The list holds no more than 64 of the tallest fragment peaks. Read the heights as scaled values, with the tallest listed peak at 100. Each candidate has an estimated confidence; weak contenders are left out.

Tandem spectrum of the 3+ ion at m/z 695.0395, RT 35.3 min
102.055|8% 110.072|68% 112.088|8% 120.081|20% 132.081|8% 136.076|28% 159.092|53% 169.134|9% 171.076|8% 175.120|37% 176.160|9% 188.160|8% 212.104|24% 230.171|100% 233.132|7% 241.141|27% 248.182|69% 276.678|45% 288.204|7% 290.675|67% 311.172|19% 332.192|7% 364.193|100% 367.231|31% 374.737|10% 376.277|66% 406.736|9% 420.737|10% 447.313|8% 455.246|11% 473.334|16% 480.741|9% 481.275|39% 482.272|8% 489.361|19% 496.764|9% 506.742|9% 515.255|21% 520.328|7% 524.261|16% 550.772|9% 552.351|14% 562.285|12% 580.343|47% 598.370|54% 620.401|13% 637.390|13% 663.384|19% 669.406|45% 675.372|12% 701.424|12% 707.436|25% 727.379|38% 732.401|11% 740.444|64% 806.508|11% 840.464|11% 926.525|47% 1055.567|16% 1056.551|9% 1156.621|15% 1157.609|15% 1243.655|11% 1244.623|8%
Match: [TMT6plex]-HNVM[Oxidation]ISTEWAAPNVLR
Probability correct: 99%
Next best: none found
Modifications: a TMT 6/10/11-plex tag on the N-terminus and oxidation on M4
Chemical formula: C89[13C]4H148N25[15N]O26S
Monoisotopic mass: 2082.0883 Da
Precursor error: +4.0 ppm
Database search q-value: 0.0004
Protein's organism: Homo sapiens
Precursor neutral mass: 2082.097 Da
Fragment assignments: 102.055 [imm. E], 110.072 [imm. H], 112.088 [imm. R-NH3], 159.092 [imm. W], 175.120 [y(1)], 212.104 [internal PN], 230.171 [intact tag], 241.141 [b(2)++], 288.204 [y(2)], 290.675 [b(3)++], 311.172 [internal PNV], 364.193 [b(4)++], 367.231 [b(1)], 420.737 [b(5)++], 455.246 [b(6)-H2O++], 481.275 [b(2)], 552.351 [a(3)], 580.343 [b(3)], 598.370 [y(5)], 663.384 [b(4)-CH4SO], 669.406 [y(6)], 727.379 [b(4)], 740.444 [y(7)], 840.464 [b(5)], 926.525 [y(8)], 1055.567 [y(9)], 1156.621 [y(10)], 1243.655 [y(11)]

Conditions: organism=Homo sapiens. The peptides result from digestion with trypsin. Acquisition details: instrument Q Exactive, fragmentation HCD.